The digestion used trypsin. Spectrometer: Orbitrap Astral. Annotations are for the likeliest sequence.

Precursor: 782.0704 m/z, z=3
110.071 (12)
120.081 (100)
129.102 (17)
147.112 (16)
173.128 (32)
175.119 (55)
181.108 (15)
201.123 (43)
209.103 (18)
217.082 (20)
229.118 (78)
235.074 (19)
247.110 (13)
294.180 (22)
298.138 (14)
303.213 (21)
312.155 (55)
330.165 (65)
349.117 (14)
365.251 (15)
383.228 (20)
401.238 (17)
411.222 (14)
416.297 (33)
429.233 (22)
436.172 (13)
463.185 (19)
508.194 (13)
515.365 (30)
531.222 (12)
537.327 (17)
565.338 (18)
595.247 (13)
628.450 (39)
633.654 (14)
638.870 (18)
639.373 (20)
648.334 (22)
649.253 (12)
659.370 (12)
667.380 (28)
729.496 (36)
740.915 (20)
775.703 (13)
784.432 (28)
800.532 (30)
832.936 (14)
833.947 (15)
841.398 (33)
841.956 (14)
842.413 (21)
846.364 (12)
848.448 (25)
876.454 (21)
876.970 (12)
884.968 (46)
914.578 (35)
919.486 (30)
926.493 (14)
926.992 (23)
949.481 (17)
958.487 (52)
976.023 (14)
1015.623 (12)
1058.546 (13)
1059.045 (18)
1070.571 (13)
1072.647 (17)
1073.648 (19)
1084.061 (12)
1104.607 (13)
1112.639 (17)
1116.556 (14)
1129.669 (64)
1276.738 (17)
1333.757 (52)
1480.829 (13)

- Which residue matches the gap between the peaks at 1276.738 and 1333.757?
  A gap of 57.019 fits glycine (G), residue mass 57.021.

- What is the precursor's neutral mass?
  Neutral mass: 2343.189 Da; formula: (m/z − 1.00728) × 3.

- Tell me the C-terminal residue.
  R, arginine.

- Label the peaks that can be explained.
  120.081 [immonium F] | 229.118 [b2] | 330.165 [b3] | 1129.669 [y11] | 175.119 [y1] | 312.155 [b3-H2O] | 958.487 [y18 2+] | 1333.757 [y13] | 884.968 [y17 2+] | 201.123 [a2] | 628.450 [y5] | 729.496 [y6] | 914.578 [y8] | 416.297 [y3] | 515.365 [y4] | 800.532 [y7] | 667.380 [y13 2+] | 784.432 [y15 2+] | 926.992 [y18-CH4SO 2+ M+1] | 429.233 [b4] | 876.454 [y17-NH3 2+] | 303.213 [y2] | 639.373 [y12 2+ M+1] | 740.915 [y14 2+] | 217.082 [internal DT] | 463.185 [internal DTVM(ox)] | 1073.648 [y10 M+1] | 235.074 [internal M(ox)S] | 1059.045 [y20 2+ M+1] | 638.870 [y12 2+] | 565.338 [y11 2+] | 1112.639 [y11-NH3] | 401.238 [a4] | 1276.738 [y12] | 949.481 [y18-H2O 2+] | 1072.647 [y10] | 365.251 [y6 2+] | 926.493 [y18-CH4SO 2+] | 349.117 [internal M(ox)SN] | 832.936 [y16-NH3 2+] | 411.222 [b4-H2O] | 247.110 [internal VM(ox)] | 1480.829 [y14] | 1058.546 [y20 2+] | 1015.623 [y9] | 846.364 [b8-H2O]

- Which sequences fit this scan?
  IDTVM(ox)SNSFGFGGTNATLVLKR (fairly confident); else LDTVM(ox)SNSFGFGGTNATLVLKR (doubtful)